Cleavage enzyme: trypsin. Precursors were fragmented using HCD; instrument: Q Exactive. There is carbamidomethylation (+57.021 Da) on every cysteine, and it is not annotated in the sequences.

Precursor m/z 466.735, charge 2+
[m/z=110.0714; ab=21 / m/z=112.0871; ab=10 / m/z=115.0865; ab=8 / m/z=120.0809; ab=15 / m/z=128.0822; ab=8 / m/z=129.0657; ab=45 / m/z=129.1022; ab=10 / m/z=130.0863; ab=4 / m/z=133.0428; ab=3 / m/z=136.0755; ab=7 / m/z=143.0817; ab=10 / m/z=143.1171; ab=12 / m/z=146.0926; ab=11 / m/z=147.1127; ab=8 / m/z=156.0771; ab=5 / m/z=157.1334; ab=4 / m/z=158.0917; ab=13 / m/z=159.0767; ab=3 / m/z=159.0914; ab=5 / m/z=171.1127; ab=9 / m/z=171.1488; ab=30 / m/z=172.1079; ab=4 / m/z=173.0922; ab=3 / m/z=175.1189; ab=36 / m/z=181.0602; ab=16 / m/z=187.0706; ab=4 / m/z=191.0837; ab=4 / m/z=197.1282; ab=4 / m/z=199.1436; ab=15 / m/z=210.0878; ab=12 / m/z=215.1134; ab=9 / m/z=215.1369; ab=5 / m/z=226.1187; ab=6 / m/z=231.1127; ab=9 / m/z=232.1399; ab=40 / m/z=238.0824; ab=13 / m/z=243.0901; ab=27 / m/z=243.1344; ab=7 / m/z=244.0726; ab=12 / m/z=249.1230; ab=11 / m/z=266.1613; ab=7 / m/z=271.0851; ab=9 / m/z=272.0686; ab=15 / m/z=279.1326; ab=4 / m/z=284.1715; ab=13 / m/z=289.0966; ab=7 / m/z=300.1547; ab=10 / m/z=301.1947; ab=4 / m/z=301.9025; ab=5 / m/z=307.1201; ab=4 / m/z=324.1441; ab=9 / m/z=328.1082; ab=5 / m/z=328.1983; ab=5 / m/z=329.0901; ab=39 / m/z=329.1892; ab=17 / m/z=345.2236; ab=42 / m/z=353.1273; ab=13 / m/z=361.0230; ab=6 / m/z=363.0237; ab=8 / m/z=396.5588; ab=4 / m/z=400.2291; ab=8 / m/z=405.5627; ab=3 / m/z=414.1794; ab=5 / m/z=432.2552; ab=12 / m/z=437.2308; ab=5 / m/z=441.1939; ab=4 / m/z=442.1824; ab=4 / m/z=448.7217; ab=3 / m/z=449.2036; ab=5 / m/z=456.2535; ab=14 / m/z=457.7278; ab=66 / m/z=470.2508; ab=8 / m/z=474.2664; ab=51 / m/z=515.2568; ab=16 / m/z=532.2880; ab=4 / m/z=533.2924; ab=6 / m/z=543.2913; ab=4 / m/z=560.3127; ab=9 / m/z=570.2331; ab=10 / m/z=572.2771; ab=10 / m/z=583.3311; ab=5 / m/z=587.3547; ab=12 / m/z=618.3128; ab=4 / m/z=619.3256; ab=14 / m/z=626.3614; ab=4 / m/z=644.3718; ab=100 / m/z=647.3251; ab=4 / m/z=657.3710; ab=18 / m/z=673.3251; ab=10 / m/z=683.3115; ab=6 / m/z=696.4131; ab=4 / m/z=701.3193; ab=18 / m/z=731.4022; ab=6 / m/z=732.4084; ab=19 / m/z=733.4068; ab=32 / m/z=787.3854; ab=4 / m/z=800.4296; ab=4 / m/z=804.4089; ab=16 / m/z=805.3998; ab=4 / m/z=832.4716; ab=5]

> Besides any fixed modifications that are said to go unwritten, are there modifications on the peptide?
No, there is none to report.

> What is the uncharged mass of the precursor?
The value is 931.455 Da, the product of (m/z − 1.00728) and 2.

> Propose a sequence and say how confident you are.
{"QCGLEIGR": "almost certain"}

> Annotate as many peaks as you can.
112.0871 immonium R-NH3, 133.0428 immonium C(cam), 143.1171 internal-GL-CO, 158.0917 y_1-NH3, 171.1127 internal-GL, 175.1189 y_1, 215.1134 y_2-NH3, 215.1369 internal-LE-CO, 232.1399 y_2, 243.1344 internal-LE, 271.0851 b_2-H2O, 272.0686 b_2-NH3, 289.0966 b_2, 300.1547 internal-GLE, 328.1082 b_3-H2O, 328.1983 y_3-NH3, 329.0901 b_3-NH3, 345.2236 y_3, 441.1939 b_4-H2O, 456.2535 y_4-H2O, 457.7278 prec-H2O²⁺, 474.2664 y_4, 570.2331 b_5-H2O, 587.3547 y_5, 626.3614 y_6-H2O, 644.3718 y_6, 683.3115 b_6-H2O, 804.4089 y_7

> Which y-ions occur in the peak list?
y1, y2, y3, y4, y5, y6 and y7.